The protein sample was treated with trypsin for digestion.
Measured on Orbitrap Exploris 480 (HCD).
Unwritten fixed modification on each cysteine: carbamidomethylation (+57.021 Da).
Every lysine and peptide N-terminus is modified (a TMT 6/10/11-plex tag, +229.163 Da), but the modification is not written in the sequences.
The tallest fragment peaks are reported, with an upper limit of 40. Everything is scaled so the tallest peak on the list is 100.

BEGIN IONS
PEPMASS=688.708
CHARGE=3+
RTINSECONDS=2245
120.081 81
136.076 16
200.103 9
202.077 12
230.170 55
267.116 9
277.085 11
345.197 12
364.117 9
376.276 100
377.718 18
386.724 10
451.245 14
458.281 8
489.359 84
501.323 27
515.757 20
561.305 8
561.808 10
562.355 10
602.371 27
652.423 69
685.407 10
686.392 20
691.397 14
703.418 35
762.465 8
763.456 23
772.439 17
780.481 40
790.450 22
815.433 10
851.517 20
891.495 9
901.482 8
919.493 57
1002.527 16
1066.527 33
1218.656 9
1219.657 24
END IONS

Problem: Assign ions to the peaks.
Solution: 376.276 [y1 +K], 489.359 [y2 +L], 652.423 [y3 +Y], 780.481 [y4 +Q], 851.517 [y5 +A], 501.323 [b3 +TGI], 602.371 [b4 +T], 703.418 [b5 +T], 790.450 [b6 +S], 919.493 [b7 +E], 1066.527 [b8 +M(+15.99)], 762.465 [y4-H2O], 763.456 [y4-NH3], 685.407 [b5-H2O], 772.439 [b6-H2O], 901.482 [b7-H2O], 1002.527 [b8-CH4SO], 891.495 [a7], 200.103 [AQ internal], 277.085 [EM(+15.99) internal], 364.117 [SEM(+15.99) internal], 120.081 [imm(F)], 136.076 [imm(Y)], 230.170 [intact tag]

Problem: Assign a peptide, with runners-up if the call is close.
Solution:
1. TGITTSEM(+15.99)FAQYLK (prob. 99%)

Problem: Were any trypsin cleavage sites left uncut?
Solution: None were missed.

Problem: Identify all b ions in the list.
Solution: b3, b4, b5, b6, b7 and b8.